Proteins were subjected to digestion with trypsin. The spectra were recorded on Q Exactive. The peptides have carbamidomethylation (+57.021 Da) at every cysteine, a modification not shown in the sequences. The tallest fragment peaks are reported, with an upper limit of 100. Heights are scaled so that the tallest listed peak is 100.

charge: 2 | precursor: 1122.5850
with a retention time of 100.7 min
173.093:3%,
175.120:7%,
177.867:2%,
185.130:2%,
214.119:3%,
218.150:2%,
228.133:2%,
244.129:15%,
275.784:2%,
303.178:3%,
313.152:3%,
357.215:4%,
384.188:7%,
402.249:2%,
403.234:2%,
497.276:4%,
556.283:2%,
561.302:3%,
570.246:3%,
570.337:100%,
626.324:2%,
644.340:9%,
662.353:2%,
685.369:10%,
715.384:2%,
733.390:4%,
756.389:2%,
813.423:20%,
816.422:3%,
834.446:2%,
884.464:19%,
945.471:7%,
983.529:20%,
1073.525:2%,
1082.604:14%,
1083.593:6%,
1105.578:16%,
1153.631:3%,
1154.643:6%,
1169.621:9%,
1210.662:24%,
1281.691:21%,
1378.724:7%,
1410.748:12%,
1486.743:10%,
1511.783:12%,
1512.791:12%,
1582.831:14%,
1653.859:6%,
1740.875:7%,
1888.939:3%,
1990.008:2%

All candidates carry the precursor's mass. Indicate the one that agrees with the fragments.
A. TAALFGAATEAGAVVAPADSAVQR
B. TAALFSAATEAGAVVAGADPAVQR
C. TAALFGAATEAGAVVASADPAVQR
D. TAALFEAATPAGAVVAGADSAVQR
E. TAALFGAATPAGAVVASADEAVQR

B: TAALFSAATEAGAVVAGADPAVQR.

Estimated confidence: firm
Peak assignments: 173.093: b2; 175.120: y1; 185.130: internal AL; 244.129: b3; 303.178: y2; 357.215: b4; 402.249: y3; 403.234: internal AALF; 570.337: y5; 644.340: b7-H2O; 662.353: b7; 685.369: y6; 715.384: b8-H2O; 733.390: b8; 756.389: y7; 813.423: y8; 816.422: b9-H2O; 834.446: b9; 884.464: y9; 945.471: b10-H2O; 983.529: y10; 1073.525: b12-H2O; 1082.604: y11; 1153.631: y12; 1210.662: y13; 1281.691: y14; 1410.748: y15; 1511.783: y16; 1512.791: y16 13C; 1582.831: y17; 1653.859: y18; 1740.875: y19